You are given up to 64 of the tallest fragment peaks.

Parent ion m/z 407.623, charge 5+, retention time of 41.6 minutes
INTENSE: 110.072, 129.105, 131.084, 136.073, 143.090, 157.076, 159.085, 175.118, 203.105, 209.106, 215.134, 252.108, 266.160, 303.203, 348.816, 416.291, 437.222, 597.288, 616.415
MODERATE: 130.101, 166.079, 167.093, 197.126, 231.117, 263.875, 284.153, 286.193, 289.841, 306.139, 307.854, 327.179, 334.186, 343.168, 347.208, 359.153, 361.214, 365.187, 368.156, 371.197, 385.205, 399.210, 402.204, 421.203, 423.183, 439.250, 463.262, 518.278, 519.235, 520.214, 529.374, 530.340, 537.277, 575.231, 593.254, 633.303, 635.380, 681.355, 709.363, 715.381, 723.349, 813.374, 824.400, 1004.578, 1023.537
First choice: LGGHIMQGHVDATTSLIKR
Reliability: 0.90
Could also be: none in contention
Calculated monoisotopic mass: 2033.0840 Da | Matched intensity: 26% | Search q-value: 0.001 | Protein: Riboflavin synthase (Cgl1596, Q8NQ51) | Location: 93-111 | Precursor neutral mass: 2033.079 Da
Ions assigned: 175.118 is y1; 416.291 is y3; 529.374 is y4; 616.415 is y5; 1004.578 is y9; 365.187 is b4; 286.193 is y2-NH3; 252.108 is internal GGH; 110.072 is Imm-H

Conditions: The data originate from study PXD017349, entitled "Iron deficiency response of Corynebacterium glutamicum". Species of origin: Corynebacterium glutamicum ATCC 13032. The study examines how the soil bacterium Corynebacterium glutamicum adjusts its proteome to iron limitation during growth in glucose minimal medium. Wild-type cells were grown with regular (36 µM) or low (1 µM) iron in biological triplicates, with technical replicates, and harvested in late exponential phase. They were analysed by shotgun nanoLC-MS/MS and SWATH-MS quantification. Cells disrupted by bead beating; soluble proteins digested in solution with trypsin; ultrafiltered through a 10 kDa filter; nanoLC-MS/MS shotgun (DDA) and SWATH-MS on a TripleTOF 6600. Experimental condition: strain: ATCC 13032; genotype: wild type; material: cells; medium: glucose minimal medium; time: late exponential phase; treatment: regular iron; dose: 36 µM iron. The digesting enzyme was trypsin. Spectrometer: TripleTOF 6600.